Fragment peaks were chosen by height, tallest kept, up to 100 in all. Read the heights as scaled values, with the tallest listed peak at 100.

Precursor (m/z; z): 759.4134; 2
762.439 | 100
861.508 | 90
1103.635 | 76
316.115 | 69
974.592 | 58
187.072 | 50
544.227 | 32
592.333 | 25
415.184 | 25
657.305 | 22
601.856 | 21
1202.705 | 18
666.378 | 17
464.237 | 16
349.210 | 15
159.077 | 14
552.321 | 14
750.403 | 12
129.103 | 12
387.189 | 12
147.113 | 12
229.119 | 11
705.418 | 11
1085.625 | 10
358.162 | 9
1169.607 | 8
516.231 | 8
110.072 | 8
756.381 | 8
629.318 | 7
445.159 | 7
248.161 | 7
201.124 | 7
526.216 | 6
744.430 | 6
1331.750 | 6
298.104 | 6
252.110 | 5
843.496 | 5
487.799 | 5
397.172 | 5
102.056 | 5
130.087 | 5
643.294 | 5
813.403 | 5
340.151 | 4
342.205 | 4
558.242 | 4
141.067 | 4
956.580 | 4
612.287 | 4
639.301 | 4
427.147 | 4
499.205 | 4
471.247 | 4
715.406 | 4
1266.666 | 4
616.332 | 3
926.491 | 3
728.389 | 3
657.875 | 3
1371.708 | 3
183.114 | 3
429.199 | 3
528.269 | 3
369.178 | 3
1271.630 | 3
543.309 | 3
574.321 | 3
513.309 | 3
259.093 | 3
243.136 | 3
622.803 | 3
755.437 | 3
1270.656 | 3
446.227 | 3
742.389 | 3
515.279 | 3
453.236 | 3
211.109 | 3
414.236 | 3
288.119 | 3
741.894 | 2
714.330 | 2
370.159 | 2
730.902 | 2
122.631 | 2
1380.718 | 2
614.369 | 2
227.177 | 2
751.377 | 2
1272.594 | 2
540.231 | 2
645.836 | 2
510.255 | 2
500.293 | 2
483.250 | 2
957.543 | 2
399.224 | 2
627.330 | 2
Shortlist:
#1 GEEVEIVGIKDTTK, probability 0.99
Formula: C65H112N16O25 | Mass error: +9.1 ppm | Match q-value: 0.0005 | Protein: Elongation factor Tu (tuf, Q727D5) | Location: 243-256 | Protein's organism: Nitratidesulfovibrio vulgaris | Observed mass: 1516.812 Da | Cleavage: one end was not made by the enzyme
Annotated peaks: 147.113 [y1]; 248.161 [y2]; 349.210 [y3]; 464.237 [y4]; 592.333 [y5]; 705.418 [y6]; 762.439 [y7]; 861.508 [y8]; 974.592 [y9]; 487.799 [y9^2+]; 1103.635 [y10]; 552.321 [y10^2+]; 1202.705 [y11]; 601.856 [y11^2+]; 1331.750 [y12]; 666.378 [y12^2+]; 730.902 [y13^2+]; 187.072 [b2]; 316.115 [b3]; 415.184 [b4]; 544.227 [b5]; 756.381 [b7]; 813.403 [b8]; 926.491 [b9]; 1169.607 [b11]; 1270.656 [b12]; 1371.708 [b13]; 129.103 [y1-18]; 130.087 [y1-17]; 446.227 [y4-18]; 574.321 [y5-18]; 744.430 [y7-18]; 843.496 [y8-18]; 956.580 [y9-18]; 1085.625 [y10-18]; 298.104 [b3-18]; 397.172 [b4-18]; 526.216 [b5-18]; 639.301 [b6-18]; 159.077 [a2]; 288.119 [a3]; 387.189 [a4]; 516.231 [a5]; 728.389 [a7]; 750.403 [p-18^2+]; 201.124 [int EV-28]; 211.109 [int EV-18]; 229.119 [int EV]; 243.136 [int EI]; 259.093 [int EE]; 340.151 [int EEV-18]; 342.205 [int VEI]; 358.162 [int EEV]; 399.224 [int EIVG]; 414.236 [int GIKD]; 471.247 [int EVEI]; 102.056 [immonium E]

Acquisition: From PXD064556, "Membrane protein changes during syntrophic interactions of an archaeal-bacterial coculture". The study's record names Nitratidesulfovibrio vulgaris str. Hildenborough and Methanococcus maripaludis S2. Experimental condition: material: whole cells; medium: CCMA medium, anaerobic, 37 °C; time: stationary phase. The peptides result from digestion with trypsin. Acquired on Orbitrap Exploris 480 with HCD.